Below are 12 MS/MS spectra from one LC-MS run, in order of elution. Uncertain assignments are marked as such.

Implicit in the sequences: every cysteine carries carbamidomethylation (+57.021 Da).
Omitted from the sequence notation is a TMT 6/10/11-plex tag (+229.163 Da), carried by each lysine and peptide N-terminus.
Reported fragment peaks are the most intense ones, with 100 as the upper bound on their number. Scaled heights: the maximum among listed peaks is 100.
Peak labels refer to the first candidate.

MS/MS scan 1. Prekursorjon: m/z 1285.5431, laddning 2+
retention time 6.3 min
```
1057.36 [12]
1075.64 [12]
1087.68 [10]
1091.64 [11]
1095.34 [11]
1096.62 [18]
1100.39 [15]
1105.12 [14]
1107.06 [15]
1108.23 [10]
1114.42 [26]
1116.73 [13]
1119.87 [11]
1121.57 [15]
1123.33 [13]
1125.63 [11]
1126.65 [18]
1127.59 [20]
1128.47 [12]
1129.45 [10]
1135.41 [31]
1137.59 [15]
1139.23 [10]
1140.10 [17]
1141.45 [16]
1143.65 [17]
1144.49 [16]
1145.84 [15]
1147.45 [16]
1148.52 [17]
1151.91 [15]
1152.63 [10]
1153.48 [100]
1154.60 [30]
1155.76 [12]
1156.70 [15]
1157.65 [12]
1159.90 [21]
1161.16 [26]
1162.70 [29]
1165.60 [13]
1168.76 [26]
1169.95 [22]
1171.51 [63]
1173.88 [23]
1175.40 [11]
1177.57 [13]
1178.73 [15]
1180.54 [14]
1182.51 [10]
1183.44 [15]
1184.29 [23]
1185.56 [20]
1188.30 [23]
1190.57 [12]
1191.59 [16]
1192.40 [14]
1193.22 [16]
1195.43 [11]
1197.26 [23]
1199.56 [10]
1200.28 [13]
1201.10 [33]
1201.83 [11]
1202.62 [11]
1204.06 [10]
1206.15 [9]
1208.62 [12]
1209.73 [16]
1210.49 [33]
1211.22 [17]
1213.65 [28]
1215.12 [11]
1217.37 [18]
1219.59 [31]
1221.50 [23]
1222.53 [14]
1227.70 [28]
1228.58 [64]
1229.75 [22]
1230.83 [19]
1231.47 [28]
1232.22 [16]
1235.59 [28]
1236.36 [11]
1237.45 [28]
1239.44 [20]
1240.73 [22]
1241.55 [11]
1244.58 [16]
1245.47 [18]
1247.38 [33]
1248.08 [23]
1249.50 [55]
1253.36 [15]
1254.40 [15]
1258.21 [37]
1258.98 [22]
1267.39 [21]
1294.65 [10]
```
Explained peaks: no ion series assigned
Peptide call: no peptide assigned

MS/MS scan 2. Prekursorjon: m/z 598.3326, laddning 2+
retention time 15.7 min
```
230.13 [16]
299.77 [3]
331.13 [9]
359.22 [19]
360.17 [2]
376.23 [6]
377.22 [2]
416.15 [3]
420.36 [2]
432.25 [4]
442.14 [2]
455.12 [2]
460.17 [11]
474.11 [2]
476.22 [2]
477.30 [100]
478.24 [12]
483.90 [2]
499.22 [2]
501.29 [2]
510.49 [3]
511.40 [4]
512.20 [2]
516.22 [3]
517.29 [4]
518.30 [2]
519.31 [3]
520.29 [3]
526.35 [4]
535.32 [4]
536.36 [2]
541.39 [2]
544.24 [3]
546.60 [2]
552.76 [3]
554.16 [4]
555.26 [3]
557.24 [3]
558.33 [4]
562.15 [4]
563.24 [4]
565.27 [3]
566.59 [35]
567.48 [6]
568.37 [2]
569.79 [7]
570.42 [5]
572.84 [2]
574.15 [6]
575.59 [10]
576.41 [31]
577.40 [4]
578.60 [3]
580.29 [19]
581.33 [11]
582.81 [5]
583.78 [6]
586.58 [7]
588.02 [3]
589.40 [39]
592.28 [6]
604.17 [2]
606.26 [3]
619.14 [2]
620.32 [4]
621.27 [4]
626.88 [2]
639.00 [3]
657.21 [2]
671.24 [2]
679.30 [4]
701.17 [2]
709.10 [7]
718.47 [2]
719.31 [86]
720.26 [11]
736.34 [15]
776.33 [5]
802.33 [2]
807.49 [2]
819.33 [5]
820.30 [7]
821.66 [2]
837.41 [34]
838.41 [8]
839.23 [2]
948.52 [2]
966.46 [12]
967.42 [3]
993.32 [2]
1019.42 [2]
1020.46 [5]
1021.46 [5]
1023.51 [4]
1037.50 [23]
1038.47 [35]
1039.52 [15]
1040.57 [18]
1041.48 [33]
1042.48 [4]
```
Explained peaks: 376.23 y1, 477.30 y2, 592.28 y3, 679.30 y4, 736.34 y5, 837.41 y6, 359.22 b1, 460.17 b2, 517.29 b3, 719.31 b5, 442.14 b2-H2O, 499.22 b3-H2O, 802.33 b6-H2O, 432.25 a2, 331.13 a1 or y4-H2O++, 589.40 precursor-H2O++, 360.17 b1 M+1, 377.22 y1 M+1, 478.24 y2 M+1, 720.26 b5 M+1, 838.41 y6 M+1
Peptide call: ETGSDTK, 90%

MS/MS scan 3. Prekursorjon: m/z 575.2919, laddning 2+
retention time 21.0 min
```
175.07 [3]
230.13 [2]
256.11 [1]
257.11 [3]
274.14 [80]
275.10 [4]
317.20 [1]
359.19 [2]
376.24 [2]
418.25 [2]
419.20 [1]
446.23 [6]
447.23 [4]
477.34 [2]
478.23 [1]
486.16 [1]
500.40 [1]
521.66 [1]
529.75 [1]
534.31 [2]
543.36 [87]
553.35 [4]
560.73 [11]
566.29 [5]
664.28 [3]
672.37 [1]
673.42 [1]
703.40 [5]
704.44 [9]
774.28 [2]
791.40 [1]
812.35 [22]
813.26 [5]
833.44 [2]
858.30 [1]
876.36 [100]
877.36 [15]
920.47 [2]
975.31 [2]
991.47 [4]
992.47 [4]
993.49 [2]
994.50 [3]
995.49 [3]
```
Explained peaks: 175.07 y1, 274.14 y2, 664.28 b4, 876.36 b6, 257.11 y2-NH3, 774.28 y7-NH3, 566.29 precursor-H2O++, 877.36 b6 M+1
Peptide call: EM(ox)GTPDVR, 55%; other, 45%

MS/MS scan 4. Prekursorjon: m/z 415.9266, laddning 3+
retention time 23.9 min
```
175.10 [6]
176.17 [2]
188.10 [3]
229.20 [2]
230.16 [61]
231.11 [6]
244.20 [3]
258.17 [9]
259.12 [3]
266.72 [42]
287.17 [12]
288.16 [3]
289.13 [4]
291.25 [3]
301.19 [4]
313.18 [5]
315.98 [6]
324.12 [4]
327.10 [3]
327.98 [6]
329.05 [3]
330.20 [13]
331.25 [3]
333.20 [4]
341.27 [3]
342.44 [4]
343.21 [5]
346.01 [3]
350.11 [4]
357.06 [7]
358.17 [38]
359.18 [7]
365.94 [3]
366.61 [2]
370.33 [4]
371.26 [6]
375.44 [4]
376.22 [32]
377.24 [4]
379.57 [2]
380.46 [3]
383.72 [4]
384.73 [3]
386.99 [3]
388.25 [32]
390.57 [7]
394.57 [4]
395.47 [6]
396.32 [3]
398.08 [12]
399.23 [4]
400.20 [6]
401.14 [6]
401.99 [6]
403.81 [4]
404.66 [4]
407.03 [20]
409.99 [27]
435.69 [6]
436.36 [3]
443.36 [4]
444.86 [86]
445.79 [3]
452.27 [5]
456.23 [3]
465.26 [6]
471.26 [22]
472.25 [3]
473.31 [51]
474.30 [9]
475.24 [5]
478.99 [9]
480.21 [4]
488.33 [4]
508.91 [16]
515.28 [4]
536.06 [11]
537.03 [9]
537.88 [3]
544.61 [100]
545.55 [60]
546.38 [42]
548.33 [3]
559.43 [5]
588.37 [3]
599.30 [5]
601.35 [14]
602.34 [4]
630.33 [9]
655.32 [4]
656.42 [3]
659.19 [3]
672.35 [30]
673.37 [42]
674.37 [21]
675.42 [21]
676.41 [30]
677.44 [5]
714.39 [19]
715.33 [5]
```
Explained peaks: no ion series assigned
Peptide call: not identified

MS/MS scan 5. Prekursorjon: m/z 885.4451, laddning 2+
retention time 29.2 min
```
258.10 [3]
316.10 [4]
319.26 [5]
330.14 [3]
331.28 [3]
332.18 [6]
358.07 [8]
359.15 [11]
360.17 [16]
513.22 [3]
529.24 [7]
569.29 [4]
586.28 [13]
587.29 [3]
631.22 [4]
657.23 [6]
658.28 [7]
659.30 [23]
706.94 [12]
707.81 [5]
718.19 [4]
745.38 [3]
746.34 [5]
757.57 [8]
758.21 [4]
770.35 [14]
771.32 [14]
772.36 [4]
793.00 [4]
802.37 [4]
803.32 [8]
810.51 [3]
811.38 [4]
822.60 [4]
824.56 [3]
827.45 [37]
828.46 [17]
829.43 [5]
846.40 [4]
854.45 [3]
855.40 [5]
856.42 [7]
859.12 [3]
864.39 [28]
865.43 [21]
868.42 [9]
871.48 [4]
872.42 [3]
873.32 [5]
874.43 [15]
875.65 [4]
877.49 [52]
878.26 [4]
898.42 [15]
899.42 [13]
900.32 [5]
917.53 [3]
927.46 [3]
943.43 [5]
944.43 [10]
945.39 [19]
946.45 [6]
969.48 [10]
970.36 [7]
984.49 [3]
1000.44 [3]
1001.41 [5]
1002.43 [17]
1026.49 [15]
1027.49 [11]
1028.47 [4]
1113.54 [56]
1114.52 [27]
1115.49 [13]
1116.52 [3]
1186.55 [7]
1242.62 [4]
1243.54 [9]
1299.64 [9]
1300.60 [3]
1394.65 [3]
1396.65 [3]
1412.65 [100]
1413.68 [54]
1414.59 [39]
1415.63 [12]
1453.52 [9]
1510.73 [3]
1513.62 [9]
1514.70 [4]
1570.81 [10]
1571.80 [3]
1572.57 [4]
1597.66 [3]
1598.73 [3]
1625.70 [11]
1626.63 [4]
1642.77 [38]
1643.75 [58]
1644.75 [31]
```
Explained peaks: no ion series assigned
Peptide call: unknown

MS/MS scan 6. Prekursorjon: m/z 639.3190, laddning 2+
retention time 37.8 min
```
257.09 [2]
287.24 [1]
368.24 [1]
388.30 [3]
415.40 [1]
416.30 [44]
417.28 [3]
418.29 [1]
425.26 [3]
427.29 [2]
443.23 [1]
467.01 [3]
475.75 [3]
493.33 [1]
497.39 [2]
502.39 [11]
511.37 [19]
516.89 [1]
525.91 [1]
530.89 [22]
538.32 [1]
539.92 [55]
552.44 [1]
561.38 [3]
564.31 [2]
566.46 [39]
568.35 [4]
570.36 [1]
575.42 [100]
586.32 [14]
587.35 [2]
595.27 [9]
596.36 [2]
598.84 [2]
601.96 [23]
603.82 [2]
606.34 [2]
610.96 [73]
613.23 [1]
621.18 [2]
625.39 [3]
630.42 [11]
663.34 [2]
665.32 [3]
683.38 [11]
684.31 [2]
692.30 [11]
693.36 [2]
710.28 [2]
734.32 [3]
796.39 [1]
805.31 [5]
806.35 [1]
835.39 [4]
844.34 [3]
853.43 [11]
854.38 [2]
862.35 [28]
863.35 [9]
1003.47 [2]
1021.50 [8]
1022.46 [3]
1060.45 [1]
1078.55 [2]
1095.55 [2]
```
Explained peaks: no ion series assigned
Peptide call: unidentified

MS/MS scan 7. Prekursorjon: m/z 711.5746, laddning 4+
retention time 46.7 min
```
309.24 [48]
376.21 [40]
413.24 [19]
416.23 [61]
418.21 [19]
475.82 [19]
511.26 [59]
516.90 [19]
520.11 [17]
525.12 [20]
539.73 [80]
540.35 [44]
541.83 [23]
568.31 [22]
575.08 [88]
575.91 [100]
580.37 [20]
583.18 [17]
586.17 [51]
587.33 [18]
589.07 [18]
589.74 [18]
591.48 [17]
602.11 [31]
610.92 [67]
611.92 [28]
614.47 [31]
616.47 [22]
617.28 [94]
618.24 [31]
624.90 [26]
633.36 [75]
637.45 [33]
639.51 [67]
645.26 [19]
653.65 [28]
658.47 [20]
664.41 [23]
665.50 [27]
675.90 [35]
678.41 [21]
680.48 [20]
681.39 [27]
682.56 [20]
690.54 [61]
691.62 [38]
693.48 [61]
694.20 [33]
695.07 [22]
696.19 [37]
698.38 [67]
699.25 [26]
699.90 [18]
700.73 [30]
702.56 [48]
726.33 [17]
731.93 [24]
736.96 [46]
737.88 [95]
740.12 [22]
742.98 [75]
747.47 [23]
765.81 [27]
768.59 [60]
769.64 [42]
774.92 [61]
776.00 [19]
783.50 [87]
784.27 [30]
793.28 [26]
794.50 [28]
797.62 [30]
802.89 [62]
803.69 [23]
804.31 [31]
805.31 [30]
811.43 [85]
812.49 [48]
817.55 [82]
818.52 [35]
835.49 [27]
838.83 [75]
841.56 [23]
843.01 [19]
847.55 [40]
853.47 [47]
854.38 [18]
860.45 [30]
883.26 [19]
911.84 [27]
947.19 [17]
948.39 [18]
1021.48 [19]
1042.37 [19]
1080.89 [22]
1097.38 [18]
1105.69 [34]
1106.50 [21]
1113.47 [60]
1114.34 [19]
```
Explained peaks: no ion series assigned
Peptide call: no reliable match

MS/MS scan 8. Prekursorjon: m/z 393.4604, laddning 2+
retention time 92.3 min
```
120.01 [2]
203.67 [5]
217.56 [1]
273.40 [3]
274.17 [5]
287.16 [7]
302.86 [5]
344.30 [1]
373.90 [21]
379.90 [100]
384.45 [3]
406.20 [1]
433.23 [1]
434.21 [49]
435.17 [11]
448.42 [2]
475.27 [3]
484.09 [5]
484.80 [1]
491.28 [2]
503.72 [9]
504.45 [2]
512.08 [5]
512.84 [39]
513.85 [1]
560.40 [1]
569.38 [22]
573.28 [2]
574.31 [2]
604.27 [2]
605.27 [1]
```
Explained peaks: no ion series assigned
Peptide call: unassigned

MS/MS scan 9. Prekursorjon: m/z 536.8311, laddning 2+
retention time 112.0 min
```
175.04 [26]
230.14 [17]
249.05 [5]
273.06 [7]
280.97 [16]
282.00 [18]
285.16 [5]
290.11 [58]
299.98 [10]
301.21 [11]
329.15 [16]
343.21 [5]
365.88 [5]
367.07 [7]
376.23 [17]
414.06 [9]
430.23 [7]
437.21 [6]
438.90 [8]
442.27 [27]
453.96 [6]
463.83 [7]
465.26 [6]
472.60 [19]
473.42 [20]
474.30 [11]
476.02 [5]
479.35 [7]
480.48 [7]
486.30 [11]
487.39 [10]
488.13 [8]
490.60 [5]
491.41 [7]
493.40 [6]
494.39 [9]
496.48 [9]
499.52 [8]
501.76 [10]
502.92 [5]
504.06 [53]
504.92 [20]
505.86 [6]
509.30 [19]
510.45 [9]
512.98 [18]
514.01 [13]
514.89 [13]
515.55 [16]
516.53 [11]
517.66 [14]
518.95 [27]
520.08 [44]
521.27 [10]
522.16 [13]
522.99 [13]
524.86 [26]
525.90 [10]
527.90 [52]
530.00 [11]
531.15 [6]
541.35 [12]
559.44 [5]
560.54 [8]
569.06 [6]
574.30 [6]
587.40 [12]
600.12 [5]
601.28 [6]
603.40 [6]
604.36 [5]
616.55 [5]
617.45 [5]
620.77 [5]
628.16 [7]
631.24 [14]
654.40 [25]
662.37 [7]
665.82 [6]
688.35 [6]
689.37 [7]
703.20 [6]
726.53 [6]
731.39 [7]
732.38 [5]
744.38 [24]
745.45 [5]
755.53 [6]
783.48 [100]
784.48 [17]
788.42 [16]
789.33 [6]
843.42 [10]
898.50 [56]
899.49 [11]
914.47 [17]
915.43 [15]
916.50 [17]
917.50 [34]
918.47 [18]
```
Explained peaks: 175.04 y1, 290.11 y2, 631.24 y5, 744.38 y6, 329.15 b1, 442.27 b2, 541.35 b3, 654.40 b4, 783.48 b5, 898.50 b6, 273.06 y2-NH3, 301.21 a1, 755.53 a5, 527.90 precursor-H2O++, 745.45 y6 M+1, 784.48 b5 M+1, 899.49 b6 M+1
Peptide call: VLVLEDR, 70%; other, 30%

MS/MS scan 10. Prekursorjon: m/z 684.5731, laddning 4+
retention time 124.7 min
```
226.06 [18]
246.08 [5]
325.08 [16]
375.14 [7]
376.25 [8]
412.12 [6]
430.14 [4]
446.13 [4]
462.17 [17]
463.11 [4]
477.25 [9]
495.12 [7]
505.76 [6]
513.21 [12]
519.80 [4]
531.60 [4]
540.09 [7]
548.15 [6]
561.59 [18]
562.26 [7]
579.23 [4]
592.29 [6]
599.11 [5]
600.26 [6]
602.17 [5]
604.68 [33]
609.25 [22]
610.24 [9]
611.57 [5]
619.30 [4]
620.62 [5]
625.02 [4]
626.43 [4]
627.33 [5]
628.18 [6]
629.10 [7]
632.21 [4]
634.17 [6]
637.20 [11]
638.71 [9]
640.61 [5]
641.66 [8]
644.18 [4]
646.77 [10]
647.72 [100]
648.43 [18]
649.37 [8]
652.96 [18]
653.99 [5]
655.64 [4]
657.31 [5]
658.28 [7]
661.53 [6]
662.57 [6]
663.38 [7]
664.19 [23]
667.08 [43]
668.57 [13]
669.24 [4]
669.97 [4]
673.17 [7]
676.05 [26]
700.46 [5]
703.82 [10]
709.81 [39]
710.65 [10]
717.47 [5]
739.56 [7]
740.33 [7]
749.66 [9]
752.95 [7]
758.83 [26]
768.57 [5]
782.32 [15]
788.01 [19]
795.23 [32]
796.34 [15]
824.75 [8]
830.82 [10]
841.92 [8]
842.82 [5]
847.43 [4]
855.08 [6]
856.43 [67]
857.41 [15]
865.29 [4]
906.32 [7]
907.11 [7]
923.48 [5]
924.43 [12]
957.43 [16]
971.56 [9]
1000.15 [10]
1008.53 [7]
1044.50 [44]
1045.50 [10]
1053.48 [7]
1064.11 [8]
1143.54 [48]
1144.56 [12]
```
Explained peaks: no ion series assigned
Peptide call: not identified

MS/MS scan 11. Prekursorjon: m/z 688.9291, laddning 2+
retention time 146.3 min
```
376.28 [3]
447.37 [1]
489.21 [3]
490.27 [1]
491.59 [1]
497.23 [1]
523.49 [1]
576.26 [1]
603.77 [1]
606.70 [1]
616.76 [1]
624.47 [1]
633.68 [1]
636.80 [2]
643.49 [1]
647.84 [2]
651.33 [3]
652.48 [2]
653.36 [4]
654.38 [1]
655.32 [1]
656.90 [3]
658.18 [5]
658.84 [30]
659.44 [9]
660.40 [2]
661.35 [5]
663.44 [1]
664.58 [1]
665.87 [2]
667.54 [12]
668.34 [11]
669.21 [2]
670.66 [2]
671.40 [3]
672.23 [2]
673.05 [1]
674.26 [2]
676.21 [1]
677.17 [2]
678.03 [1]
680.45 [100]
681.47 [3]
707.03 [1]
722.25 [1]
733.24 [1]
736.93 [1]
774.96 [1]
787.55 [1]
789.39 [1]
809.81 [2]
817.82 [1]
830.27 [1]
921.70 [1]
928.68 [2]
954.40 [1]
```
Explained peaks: no ion series assigned
Peptide call: no peptide assigned

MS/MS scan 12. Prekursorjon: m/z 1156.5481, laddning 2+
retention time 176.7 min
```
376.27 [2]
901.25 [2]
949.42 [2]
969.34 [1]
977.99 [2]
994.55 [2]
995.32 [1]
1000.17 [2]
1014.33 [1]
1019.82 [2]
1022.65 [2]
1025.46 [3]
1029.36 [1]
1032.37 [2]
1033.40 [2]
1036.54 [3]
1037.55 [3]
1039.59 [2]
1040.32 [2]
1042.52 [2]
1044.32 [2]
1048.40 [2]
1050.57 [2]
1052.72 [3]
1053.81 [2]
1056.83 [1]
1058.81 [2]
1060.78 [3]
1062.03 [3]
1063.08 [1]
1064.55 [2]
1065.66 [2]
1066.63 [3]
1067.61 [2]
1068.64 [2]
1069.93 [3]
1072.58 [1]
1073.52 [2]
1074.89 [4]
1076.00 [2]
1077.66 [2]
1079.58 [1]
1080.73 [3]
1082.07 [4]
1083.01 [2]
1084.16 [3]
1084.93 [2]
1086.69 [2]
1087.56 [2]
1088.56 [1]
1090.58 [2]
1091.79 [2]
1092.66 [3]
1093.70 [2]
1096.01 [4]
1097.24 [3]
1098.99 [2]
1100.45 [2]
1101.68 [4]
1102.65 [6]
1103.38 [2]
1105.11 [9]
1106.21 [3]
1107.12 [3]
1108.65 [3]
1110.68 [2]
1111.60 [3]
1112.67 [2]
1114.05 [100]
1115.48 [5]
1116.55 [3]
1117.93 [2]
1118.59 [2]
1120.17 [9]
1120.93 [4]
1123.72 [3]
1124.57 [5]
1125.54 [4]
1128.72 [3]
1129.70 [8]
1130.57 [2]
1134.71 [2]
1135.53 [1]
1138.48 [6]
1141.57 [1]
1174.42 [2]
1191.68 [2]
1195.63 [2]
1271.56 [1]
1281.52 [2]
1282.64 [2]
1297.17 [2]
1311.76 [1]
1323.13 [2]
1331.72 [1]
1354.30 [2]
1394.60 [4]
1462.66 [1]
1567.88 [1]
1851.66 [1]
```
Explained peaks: no ion series assigned
Peptide call: no peptide assigned

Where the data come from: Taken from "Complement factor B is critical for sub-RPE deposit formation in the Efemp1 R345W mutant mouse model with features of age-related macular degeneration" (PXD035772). Sampled organism(s): Mus musculus. Protein cleavage by trypsin. Acquisition: CID on Orbitrap Fusion Lumos. Fragment masses are of low resolution, good to about 0.5 m/z.